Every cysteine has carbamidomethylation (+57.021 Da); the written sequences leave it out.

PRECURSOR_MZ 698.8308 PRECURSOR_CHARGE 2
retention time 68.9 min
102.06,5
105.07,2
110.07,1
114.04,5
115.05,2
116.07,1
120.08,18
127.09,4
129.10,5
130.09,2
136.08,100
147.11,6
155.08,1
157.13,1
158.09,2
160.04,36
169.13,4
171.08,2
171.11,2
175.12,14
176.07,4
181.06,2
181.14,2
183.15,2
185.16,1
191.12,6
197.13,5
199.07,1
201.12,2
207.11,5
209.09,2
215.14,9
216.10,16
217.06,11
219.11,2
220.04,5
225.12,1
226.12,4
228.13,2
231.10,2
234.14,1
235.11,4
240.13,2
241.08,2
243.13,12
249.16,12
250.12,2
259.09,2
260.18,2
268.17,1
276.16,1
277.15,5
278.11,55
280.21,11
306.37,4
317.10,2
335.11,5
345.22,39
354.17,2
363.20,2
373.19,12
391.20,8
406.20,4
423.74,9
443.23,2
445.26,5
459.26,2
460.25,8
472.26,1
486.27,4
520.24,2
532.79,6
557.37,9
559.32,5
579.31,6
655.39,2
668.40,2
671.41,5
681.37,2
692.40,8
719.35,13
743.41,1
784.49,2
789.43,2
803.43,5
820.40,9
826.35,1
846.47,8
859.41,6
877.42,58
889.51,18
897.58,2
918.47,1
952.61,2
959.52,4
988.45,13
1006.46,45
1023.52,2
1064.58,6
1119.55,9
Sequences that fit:
  [+43.0058]-AYLEGTCVDGLR [0.99]
Mods: carbamylation on the N-terminus | Theoretical neutral mass: 1395.6453 Da | Share of listed intensity explained: 59% | Cleavages seen: 10 of 11 | Precursor neutral mass: 1395.647 Da | Residues the ladder does not order: G10-L11
Peak identities: E immonium = 102.06 | b1 = 115.05 | Y immonium = 136.08 | y1-NH3 = 158.09 | int. GL = 171.11 | y1 = 175.12 | int. LE-CO = 215.14 | int. LE-H2O = 225.12 | int. LE = 243.13 | int. YL-CO = 249.16 | a2 = 250.12 | int. YL = 277.15 | b2 = 278.11 | y3 = 345.22 | a3 = 363.20 | b3-H2O = 373.19 | b3 = 391.20 | int. YLE = 406.20 | y4-NH3 = 443.23 | y4 = 460.25 | b4 = 520.24 | y5 = 559.32 | y6 = 719.35 | y7 = 820.40 | y8-H2O = 859.41 | y8 = 877.42 | y9-H2O = 988.45 | y9 = 1006.46 | y10 = 1119.55

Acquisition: The biological source of the sample is Homo sapiens. Conditions of this sample: material: T lymphocyte nuclei; silac mix: resting vs IL-2 stimulated 5 min. Ions fragmented via HCD.